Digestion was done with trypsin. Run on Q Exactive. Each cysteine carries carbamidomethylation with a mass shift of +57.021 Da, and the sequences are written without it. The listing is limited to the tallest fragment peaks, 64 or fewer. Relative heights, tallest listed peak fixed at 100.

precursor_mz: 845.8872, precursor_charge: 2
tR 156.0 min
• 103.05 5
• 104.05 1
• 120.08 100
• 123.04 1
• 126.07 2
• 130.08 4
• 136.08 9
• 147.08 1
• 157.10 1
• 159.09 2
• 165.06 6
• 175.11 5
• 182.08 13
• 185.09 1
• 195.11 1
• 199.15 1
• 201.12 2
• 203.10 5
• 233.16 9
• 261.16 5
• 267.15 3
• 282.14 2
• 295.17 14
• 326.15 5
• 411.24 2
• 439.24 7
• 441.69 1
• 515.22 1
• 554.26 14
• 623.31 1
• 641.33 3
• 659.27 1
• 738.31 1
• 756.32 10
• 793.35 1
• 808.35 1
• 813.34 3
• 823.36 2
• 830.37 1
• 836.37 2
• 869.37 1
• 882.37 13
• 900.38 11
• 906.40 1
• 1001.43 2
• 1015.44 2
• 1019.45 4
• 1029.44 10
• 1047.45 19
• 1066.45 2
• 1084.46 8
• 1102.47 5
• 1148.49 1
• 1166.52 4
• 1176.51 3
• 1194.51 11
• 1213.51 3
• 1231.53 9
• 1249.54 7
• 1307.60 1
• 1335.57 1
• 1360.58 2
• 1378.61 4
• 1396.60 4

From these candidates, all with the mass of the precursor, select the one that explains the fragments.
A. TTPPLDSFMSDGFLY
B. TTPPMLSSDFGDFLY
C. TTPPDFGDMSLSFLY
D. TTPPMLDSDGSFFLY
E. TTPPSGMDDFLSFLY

Option: D; peptide: TTPPMLDSDGSFFLY. b and y ions matched in the spectrum: 6 for A, 6 for B, 5 for C, 8 for D and 6 for E.

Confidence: 0.99
Identified fragments: 120.08 = immonium F; 554.26 = internal PPMLD; 295.17 = y2; 182.08 = y1; 136.08 = immonium Y; 1231.53 = b12-H2O; 233.16 = internal FL-CO; 1084.46 = b11-H2O; 1249.54 = b12; 439.24 = internal PPML; 1102.47 = b11; 326.15 = internal PPM; 261.16 = internal FL; 203.10 = b2; 1378.61 = b13-H2O; 1396.60 = b13; 641.33 = b6; 1015.44 = b10; 282.14 = b3-H2O; 623.31 = b6-H2O; 104.05 = immonium M; 830.37 = y7-H2O; 185.09 = b2-H2O; 659.27 = internal PMLDSD